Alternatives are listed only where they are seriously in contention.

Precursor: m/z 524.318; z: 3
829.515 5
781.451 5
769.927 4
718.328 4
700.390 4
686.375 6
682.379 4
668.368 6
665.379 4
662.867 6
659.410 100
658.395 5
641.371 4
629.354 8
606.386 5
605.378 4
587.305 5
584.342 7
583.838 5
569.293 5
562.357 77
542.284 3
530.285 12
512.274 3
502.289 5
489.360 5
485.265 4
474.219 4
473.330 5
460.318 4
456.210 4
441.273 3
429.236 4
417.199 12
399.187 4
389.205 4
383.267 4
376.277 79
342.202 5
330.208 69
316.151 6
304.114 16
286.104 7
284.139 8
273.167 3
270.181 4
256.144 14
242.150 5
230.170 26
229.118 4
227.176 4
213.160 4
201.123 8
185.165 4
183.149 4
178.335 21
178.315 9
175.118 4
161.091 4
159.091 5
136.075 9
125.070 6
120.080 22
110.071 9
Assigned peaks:
376.277: y1
562.357: y2
659.410: y3
330.208: y3++
829.515: y5
304.114: b3
417.199: b4
530.285: b5
629.354: b6
273.167: y2-NH3++
286.104: b3-H2O
399.187: b4-H2O
512.274: b5-H2O
781.451: b8-H2O
161.091: a2
389.205: a4
502.289: a5
185.165: internal IV-CO
201.123: internal DL-CO
213.160: internal IV
227.176: internal LI
229.118: internal DL
256.144: internal PW-CO
270.181: internal VLG
284.139: internal PW
316.151: internal SDL
342.202: internal DLI
383.267: internal IVLG
429.236: internal SDLI
441.273: internal DLIV
159.091: immonium W
230.170: intact tag
Leading candidate: TSDLIVLGLPWK(tmt), 0.99
Mods: a TMT 6/10/11-plex tag on K12; Share of listed intensity explained: 73%; Bonds covered: 8 of 11; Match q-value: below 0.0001; Protein match: TAR DNA-binding protein 43 (TARDBP, Q13148); Residues: 103-114; Species: Homo sapiens; Observed mass: 1569.932 Da

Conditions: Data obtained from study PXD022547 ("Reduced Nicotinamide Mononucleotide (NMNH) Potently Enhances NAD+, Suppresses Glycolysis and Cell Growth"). The sample originates from Homo sapiens. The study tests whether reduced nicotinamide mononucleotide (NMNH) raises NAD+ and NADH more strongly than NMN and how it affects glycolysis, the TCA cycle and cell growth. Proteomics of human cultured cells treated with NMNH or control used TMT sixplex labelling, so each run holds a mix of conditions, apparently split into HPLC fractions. Sample conditions: material: cultured cells. The protein sample was treated with trypsin for digestion. Instrument: Orbitrap Fusion Lumos; fragmentation: HCD.